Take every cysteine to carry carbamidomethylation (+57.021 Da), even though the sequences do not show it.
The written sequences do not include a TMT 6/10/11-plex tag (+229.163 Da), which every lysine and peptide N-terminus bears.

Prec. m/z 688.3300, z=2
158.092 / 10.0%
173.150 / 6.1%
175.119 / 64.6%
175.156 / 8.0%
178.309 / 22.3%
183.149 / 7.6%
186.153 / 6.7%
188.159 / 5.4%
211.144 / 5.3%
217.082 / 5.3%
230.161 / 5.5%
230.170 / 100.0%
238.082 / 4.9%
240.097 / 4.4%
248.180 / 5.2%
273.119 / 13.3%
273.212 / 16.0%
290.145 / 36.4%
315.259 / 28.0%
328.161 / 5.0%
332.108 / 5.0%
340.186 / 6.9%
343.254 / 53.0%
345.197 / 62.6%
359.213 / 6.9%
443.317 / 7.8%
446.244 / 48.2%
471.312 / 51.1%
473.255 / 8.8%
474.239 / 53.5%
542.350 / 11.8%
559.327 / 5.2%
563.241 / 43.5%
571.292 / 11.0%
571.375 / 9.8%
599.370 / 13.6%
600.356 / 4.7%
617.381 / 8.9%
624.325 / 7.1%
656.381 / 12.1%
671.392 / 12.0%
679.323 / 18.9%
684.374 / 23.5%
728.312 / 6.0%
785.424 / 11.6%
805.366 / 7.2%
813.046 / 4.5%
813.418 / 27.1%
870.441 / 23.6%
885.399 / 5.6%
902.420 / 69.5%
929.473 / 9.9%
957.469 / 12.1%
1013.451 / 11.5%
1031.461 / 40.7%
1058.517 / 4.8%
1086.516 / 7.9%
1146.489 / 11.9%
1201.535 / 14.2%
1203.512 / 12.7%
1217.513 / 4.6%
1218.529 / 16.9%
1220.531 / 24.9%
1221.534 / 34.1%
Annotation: y1-NH3 (158.092), y1 (175.119), int(PL-CO) (183.149), int(PL) (211.144), int(SE) (217.082), tag ion (230.170), y2-NH3 (273.119), y2 (290.145), int(SED) (332.108), int(EPL) (340.186), b1 (345.197), a2 (446.244), b2 (474.239), y5 (563.241), b3 (571.292), a4 (656.381), prec-H2O^2+ (679.323), b4 (684.374), a5 (785.424), y7 (805.366), b5 (813.418), b6 (870.441), y8-NH3 (885.399), y8 (902.420), a7 (929.473), b7 (957.469), y9-H2O (1013.451), y9 (1031.461), a8 (1058.517), b8 (1086.516), b9 (1201.535)
Candidate: DEPLEGSEDR
ID confidence: very strong
Modifications: only the fixed ones; Elemental formula: C53[13C]4H91N14[15N]O24; Calculated monoisotopic mass: 1374.6466 Da; Explained intensity: 64%; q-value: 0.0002; From protein: Heterogeneous nuclear ribonucleoprotein K (Hnrnpk, P61979); Protein's organism: Mus musculus

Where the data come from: The sample is from Mus musculus. Sample details: material: jejunal tissue. Protein cleavage by trypsin. Instrument used: Orbitrap Fusion Lumos. Fragmentation used: HCD.